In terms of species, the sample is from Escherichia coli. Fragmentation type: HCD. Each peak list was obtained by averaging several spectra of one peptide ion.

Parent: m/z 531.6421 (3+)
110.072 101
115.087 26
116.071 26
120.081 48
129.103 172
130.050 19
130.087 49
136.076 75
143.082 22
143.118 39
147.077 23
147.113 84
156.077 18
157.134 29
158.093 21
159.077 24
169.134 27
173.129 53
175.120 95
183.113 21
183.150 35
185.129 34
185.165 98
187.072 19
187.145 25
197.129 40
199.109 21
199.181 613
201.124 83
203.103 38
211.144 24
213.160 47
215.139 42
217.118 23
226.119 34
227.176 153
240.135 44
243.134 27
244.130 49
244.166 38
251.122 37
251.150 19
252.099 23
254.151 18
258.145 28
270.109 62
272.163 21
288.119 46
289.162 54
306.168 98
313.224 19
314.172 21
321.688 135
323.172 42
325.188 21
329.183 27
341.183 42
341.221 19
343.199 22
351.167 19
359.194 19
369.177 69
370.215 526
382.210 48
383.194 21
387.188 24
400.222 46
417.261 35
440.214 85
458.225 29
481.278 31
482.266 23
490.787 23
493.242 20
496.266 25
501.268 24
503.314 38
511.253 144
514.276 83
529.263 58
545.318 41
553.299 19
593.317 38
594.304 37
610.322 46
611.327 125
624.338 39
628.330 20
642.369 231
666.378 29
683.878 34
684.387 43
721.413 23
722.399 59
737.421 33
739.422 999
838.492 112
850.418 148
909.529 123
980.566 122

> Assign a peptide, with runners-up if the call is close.
LIEGTVAAVPPQGGRK
Match confidence: very strong, 99%

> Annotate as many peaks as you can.
- y7, 739.42
- a2, 199.18
- y7++, 370.22
- y6, 642.37
- y1-H2O, 129.10
- b2, 227.18
- y6++, 321.69
- y9, 909.53
- y10, 980.57
- y8, 838.49
- y1, 147.11
- TV internal, 201.12
- EGT-H2O internal, 270.11
- y7-NH3, 722.40
- TV-CO internal, 173.13
- y1-NH3, 130.09
- EGT internal, 288.12
- GTV-H2O internal, 240.14
- y14++ isotope, 684.39
- PPQ internal, 323.17
- IE-CO internal, 215.14
- y5, 545.32
- VP internal, 197.13
- PPQGGR internal, 593.32
- y4, 417.26
- PQ internal, 226.12
- y14++, 683.88
- b8-H2O, 737.42
- b7-H2O, 666.38
- GTV internal, 258.15
- IE internal, 243.13
- VP-CO internal, 169.13
- GTVA internal, 329.18
- AA-CO internal, 115.09
- PQGGR internal, 496.27
- EGTV internal, 387.19
- GT internal, 159.08
- y10++, 490.79
- TVAA internal, 343.20
- AA internal, 143.08
- TV-H2O internal, 183.11
- TVA internal, 272.16
- VAAV internal, 341.22
- EG internal, 187.07
- TVA-H2O internal, 254.15

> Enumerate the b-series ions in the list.
b2.

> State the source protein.
ATP-dependent Clp protease ATP-binding subunit ClpX (clpX, P0A6H1), residues 214 to 229.

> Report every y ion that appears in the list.
y1, y4, y5, y6, y7, y8, y9, y10 and y14.